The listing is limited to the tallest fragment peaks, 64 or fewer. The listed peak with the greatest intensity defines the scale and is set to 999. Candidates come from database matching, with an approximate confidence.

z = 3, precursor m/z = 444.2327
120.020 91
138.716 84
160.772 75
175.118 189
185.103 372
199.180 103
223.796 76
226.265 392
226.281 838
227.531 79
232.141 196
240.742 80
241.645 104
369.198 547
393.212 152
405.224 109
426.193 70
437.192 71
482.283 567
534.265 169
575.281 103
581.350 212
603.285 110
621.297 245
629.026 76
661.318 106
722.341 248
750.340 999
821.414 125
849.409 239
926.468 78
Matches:
1. RFTESEVIHGR (99%)
Mods: none | Monoisotopic mass: 1329.6789 Da | Matched intensity: 65% | Bonds covered: 8 of 10 | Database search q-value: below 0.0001 | Order not fixed by the main ion series: R1-T3
Ion assignments: 175.118 = y1+ | 185.103 = y3++ | 232.141 = y2+ | 241.645 = y4++ | 369.198 = y3+ | 405.224 = b3+ | 482.283 = y4+ | 534.265 = b4+ | 581.350 = y5+ | 603.285 = b5-H2O+ | 621.297 = b5+ | 722.341 = a6+ | 750.340 = b6+ | 821.414 = a7+ | 849.409 = b7+ | 926.468 = y8+

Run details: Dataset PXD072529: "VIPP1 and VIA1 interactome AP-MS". Organisms in this study: Synechocystis sp. PCC 6803 and Chlamydomonas reinhardtii. Experimental condition: extract: co-immunoprecipitation eluate, in-gel trypsin digest. Proteins were digested with trypsin. Spectra were acquired by HCD fragmentation.